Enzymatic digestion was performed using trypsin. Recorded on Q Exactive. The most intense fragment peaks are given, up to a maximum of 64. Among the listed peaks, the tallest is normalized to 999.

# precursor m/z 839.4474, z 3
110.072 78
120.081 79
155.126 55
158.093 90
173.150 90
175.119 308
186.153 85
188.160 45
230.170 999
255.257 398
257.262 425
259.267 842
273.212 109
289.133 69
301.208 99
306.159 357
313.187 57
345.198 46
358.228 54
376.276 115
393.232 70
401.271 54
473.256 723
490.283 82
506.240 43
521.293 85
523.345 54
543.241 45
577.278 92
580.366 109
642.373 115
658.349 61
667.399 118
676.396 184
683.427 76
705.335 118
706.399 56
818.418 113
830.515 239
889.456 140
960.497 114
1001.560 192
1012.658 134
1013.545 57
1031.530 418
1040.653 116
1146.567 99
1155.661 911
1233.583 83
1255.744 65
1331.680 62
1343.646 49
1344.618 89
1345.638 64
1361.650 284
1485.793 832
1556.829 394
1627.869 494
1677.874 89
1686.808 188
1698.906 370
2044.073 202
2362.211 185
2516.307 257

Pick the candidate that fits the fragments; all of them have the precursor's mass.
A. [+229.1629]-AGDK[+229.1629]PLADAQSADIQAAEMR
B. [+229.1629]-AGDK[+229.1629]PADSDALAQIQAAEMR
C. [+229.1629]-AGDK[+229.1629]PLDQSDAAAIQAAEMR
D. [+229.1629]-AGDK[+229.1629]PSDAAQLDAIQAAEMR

Answer: C
Count the b and y ions that match: 14 for A, 14 for B, 24 for C and 15 for D.

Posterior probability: 0.99
Explained peaks: cleaved tag at 230.170 | b10 at 1485.793 | b3 at 473.256 | b12 at 1627.869 | y10 at 1031.530 | b11 at 1556.829 | b13 at 1698.906 | y2 at 306.159 | y1 at 175.119 | y13 at 1361.650 | prec at 2516.307 | b4 at 830.515 | y17 at 2044.073 | y16 at 1686.808 | y8 at 889.456 | a6 at 1012.658 | y6 at 705.335 | b6 at 1040.653 | b8(2+) at 642.373 | y9 at 960.497 | y7 at 818.418 | a1 at 273.212 | b1 at 301.208 | y11 at 1146.567 | y5 at 577.278 | y1-NH3 at 158.093 | y13-NH3 at 1344.618 | y12 at 1233.583 | DK[+229.1629]PL internal at 683.427 | y2-NH3 at 289.133 | AIQ internal at 313.187 | b2 at 358.228 | y13-H2O at 1343.646 | y4 at 506.240